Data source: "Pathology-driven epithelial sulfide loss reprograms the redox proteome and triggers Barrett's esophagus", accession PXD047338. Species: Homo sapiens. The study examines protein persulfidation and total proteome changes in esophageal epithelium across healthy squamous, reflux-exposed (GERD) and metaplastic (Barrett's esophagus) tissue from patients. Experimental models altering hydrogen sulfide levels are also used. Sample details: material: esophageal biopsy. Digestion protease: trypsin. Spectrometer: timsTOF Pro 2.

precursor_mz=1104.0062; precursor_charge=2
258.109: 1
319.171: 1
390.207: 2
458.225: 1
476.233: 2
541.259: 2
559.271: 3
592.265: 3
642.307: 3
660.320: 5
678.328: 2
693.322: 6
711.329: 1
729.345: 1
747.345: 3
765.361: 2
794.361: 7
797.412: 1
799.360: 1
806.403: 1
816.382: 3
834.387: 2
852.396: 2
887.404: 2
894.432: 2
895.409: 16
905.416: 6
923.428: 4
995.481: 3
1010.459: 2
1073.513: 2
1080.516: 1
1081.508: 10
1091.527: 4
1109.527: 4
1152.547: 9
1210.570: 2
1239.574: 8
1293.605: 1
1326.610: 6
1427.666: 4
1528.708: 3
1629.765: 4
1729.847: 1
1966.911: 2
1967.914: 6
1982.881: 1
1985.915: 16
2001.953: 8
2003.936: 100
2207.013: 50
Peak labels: no ion series assigned
Possible peptides: no confident match
Precursor neutral mass: 2205.998 Da